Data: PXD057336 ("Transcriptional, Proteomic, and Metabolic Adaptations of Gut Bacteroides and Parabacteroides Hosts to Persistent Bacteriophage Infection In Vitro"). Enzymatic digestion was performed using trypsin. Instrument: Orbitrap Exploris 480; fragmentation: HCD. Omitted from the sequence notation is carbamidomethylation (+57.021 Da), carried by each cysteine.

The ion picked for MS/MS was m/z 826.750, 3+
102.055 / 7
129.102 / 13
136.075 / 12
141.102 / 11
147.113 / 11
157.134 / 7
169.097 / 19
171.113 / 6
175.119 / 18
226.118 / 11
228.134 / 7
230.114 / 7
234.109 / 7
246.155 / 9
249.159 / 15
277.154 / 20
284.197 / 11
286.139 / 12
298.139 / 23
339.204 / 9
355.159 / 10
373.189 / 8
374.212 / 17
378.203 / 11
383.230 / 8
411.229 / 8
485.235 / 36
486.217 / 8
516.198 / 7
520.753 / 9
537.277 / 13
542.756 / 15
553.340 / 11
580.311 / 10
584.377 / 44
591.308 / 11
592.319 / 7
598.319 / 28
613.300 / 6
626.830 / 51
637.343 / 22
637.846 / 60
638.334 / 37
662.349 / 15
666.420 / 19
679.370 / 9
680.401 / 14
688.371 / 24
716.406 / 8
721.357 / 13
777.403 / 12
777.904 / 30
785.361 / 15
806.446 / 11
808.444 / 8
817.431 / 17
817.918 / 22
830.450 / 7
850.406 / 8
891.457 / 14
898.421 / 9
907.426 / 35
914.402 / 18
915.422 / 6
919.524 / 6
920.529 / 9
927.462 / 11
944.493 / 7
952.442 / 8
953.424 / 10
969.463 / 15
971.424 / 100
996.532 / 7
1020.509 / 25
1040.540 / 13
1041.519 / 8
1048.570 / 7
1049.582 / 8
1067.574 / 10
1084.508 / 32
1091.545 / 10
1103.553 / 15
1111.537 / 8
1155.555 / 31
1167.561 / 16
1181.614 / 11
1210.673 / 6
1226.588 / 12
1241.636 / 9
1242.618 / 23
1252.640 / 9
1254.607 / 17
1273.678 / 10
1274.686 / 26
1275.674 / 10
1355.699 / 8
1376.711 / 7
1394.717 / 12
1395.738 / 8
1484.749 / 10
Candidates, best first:
#1 LGIPTALTNDANAAAIGEM(+15.99)TYGAAR (prob. 99%)
Formula: C105H172N30O37S
Monoisotopic mass: 2477.2220 Da
Bond coverage: 18 of 24
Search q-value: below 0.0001
Residues the ladder does not order: L1-G2, P4-A6, T8-D10, G22-A23
Peak identities:
175.119 → y1
246.155 → y2
374.212 → y4
537.277 → y5
638.334 → y6
785.361 → y7
914.402 → y8
971.424 → y9
486.217 → y9²⁺
1084.508 → y10
542.756 → y10²⁺
1155.555 → y11
1226.588 → y12
171.113 → b2
284.197 → b3
553.340 → b6
666.420 → b7
996.532 → b10
1067.574 → b11
1181.614 → b12
1252.640 → b13
1394.717 → b15
850.406 → y8-CH4SO
907.426 → y9-CH4SO
953.424 → y9-H2O
1020.509 → y10-CH4SO
1091.545 → y11-CH4SO
1049.582 → b11-H2O
1376.711 → b15-H2O
383.230 → int IPTA
598.319 → int PTALTN
102.055 → Imm-E
136.075 → Imm-Y
Likely interfering peptide: LYTPQEISAM(+15.99)ILQK, charge 2, m/z 825.95; its peaks: y1 147.113, b2 277.154, b3 378.203, y7 806.446, y8 919.524, y9 1048.570, y11 1273.678